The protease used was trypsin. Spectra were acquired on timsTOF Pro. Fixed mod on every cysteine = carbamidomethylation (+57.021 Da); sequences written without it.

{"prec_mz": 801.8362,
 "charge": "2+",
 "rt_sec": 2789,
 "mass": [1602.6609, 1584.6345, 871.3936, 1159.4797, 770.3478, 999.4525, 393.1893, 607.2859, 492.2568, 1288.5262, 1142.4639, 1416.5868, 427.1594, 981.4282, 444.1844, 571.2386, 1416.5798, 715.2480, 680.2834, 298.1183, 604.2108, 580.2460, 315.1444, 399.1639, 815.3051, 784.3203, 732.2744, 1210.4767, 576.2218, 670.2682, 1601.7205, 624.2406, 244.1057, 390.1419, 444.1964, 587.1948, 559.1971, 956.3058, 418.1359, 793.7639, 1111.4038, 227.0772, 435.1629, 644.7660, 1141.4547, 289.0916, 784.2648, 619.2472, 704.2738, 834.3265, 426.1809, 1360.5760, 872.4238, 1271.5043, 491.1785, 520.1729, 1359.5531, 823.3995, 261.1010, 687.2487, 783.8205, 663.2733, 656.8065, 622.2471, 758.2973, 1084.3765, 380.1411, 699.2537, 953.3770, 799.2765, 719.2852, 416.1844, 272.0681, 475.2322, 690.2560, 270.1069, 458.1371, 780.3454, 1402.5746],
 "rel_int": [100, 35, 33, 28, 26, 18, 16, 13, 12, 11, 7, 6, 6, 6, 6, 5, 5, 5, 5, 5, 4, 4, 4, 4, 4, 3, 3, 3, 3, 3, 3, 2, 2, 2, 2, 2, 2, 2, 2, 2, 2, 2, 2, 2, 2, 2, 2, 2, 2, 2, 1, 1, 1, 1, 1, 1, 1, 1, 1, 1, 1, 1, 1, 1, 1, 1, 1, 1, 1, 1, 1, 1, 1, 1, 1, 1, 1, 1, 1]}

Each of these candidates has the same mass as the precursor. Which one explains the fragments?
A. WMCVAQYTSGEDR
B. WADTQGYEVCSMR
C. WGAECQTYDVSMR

Best fit: C

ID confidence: secure
Peaks accounted for: b2 = 244.1057, b3 = 315.1444, internal TYD = 380.1411, internal CQT = 390.1419, y3 = 393.1893, internal ECQ = 418.1359, b4-H2O = 426.1809, b4 = 444.1844, y4-NH3 = 475.2322, y4 = 492.2568, y9-H2O++ = 571.2386, a5 = 576.2218, y9++ = 580.2460, b5 = 604.2108, y5 = 607.2859, y10++ = 644.7660, y11++ = 680.2834, a6 = 704.2738, b6-NH3 = 715.2480, b6 = 732.2744, y6 = 770.3478, b7-H2O = 815.3051, y7 = 871.3936, y8-H2O = 981.4282, y8 = 999.4525, b9 = 1111.4038, y9-H2O = 1141.4547, y9-NH3 = 1142.4639, y9 = 1159.4797, b10 = 1210.4767, y10-NH3 = 1271.5043, y10 = 1288.5262, y11 = 1359.5531, y12 = 1416.5868, precursor = 1602.6609